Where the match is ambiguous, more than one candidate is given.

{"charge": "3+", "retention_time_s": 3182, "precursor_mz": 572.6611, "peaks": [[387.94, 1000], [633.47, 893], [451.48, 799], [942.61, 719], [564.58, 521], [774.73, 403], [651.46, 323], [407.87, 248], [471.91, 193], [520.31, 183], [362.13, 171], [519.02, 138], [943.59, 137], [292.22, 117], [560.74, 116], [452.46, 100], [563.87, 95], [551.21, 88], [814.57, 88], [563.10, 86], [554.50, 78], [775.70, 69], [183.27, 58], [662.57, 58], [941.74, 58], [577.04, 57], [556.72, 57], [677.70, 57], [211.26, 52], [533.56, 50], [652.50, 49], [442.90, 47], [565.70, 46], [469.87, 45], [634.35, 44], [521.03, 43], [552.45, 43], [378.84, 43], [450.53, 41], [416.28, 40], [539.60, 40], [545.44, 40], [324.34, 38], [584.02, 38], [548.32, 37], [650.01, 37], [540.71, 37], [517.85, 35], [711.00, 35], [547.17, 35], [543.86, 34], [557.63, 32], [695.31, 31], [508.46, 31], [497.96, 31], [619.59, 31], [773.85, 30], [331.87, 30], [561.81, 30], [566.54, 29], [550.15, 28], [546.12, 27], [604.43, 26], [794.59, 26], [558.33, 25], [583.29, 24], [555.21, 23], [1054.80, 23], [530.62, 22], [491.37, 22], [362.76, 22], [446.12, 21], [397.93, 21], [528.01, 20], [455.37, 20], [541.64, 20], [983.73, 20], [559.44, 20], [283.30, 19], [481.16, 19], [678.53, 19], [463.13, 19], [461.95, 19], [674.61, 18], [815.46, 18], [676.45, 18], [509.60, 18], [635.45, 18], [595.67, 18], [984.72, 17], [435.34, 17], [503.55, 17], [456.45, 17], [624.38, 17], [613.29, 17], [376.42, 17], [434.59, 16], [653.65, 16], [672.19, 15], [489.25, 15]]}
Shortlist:
1. (+304.21)-DAC(+57.02)YQPIIK(+304.21) (prob. 99%)
Mods: a TMTpro tag on the N-terminus, carbamidomethylation on C3 and a TMTpro tag on K9
Molecular formula: C65[13C]14H128N14[15N]4O21S
Intensity explained: 66%
Bonds covered: 7 of 8
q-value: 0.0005
Source protein: Carnosine N-methyltransferase (CARNMT1, Q8N4J0)
Position in protein: 178-186
Organism: Homo sapiens
Precursor neutral mass: 1714.961 Da
Stretches of unproven order: D1-A2
Explained peaks:
mz,ion
387.94,y4(2+)
633.47,b8(2+) or b3-H2O
451.48,y1
942.61,b5
564.58,y2
774.73,y4
651.46,b3
407.87,b4(2+)
471.91,b5(2+)
520.31,b6(2+)
943.59,b5 M+1
452.46,y1 M+1
814.57,b4
775.70,y4 M+1
677.70,y3
533.56,y6(2+)
652.50,b3 M+1
565.70,y2 M+1
491.37,b2
678.53,y3 M+1
815.46,b4 M+1

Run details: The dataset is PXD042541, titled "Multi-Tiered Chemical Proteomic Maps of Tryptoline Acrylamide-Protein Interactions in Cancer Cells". Biological source: Homo sapiens. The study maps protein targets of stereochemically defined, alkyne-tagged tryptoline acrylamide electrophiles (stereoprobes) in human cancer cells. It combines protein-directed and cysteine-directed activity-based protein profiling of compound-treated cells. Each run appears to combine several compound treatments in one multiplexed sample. Conditions of this sample: strain: Ramos; material: cells. enzyme=trypsin. Precursors were fragmented using CID. Expect fragment mass errors of up to 0.5 m/z.